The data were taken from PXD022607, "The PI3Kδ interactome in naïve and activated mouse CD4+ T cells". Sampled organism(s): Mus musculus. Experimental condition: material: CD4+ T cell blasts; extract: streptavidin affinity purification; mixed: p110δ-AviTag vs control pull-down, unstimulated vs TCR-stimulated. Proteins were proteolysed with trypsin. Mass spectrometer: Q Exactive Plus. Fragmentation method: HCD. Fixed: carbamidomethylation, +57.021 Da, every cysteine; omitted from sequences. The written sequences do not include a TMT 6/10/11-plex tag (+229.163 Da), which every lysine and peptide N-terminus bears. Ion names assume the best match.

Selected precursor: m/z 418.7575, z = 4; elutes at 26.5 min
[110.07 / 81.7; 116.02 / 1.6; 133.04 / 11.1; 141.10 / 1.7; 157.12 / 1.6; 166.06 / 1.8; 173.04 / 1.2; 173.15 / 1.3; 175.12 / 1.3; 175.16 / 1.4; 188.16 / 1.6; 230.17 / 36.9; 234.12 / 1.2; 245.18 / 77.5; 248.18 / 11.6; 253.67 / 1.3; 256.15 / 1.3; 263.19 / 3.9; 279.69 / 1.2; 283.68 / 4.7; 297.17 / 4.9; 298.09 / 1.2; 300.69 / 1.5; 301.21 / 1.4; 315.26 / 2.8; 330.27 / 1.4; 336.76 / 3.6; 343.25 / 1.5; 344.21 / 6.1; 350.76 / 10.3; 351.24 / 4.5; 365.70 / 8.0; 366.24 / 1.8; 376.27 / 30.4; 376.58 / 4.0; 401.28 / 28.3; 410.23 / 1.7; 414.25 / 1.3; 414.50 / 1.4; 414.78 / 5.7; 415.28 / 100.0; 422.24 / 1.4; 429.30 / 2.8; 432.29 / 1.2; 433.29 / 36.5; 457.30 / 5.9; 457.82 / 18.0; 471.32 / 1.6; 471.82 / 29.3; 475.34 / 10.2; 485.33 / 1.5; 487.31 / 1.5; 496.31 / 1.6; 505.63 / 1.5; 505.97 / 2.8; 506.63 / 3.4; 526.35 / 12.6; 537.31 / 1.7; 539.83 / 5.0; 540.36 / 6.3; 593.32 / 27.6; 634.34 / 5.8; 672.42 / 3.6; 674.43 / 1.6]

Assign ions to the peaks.
376.27 y1 | 433.29 y2 | 593.32 y3 | 297.17 y3++ | 365.70 y4++ | 422.24 y5++ | 343.25 b1 | 350.76 b2++ | 415.28 b3++ | 471.82 b4++ | 315.26 a1 | 414.50 p-NH3++++ | 298.09 internal HC | 487.31 internal KE | 110.07 Imm-H | 133.04 Imm-C(cam) | 230.17 tag ion

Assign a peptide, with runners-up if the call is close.
IKEIHCGK
Confidence: firm

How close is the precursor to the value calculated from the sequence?
Calculated m/z 418.7600 implies an error of -6.1 ppm.